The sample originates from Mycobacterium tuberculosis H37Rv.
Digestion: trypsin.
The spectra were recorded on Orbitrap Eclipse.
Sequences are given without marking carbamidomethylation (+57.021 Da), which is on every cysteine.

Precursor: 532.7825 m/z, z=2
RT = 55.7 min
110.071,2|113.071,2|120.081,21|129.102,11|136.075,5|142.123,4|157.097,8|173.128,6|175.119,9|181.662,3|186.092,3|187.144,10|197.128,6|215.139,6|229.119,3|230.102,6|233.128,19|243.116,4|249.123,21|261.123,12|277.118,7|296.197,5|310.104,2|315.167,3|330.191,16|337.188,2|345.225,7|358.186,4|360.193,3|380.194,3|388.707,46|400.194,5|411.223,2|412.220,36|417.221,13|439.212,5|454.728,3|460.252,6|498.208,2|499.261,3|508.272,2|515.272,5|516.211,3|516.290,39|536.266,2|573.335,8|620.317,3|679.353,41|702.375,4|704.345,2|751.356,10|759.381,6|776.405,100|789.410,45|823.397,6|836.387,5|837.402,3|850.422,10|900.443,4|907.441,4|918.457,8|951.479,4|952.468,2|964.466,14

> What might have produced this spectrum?
LTVMAHPPAAG 0.99

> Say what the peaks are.
110.071 (H immonium), 187.144 (a2), 197.128 (b2-H2O), 215.139 (b2), 296.197 (b3-H2O), 315.167 (y4), 337.188 (internal PPAA), 412.220 (y5), 439.212 (internal VMAH), 516.290 (b5), 620.317 (y7), 751.356 (y8), 850.422 (y9), 951.479 (y10)
Further peaks fit a co-eluting peptide: FESEIDAVR [z=2] - 175.119 (y1), 277.118 (b2), 345.225 (y3), 460.252 (y4), 573.335 (y5), 702.375 (y6), 789.410 (y7), 918.457 (y8)